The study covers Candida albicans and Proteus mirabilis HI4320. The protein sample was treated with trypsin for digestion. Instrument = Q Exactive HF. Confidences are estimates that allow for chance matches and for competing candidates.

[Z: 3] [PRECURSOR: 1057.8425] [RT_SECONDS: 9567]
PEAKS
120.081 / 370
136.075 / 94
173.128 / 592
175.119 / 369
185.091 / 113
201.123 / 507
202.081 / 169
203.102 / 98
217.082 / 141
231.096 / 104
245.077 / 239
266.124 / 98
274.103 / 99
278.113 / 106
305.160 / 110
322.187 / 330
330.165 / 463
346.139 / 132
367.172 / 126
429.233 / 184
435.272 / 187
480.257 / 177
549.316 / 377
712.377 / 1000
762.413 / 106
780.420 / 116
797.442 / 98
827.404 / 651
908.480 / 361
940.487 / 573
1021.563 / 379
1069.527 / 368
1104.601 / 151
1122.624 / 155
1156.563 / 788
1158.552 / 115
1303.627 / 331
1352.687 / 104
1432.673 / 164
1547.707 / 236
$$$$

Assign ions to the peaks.
175.119	y1
322.187	y2
435.272	y3
549.316	y4
712.377	y5
827.404	y6
940.487	y7
1069.527	y8
1156.563	y9
1303.627	y10
1432.673	y11
1547.707	y12
201.123	b2
330.165	b3
429.233	b4
780.420	b7
908.480	b8
1021.563	b9
1122.624	b10
1352.687	b12
305.160	y2-NH3
762.413	b7-H2O
1104.601	b10-H2O
173.128	a2
185.091	int. TT-H2O
202.081	int. NS
203.102	int. TT
217.082	int. SE
231.096	int. TE
245.077	int. DE
266.124	int. HQ
274.103	int. SAD
278.113	int. YN
367.172	int. THQ
480.257	int. LTHQ
120.081	F immonium
136.075	Y immonium

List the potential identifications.
SLEVLTHQLTTENSADEFSELDYNIFR (0.99)

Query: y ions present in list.
y1, y2, y3, y4, y5, y6, y7, y8, y9, y10, y11 and y12.

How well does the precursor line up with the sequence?
Theoretical m/z = 1057.8421, thus error = +0.4 ppm.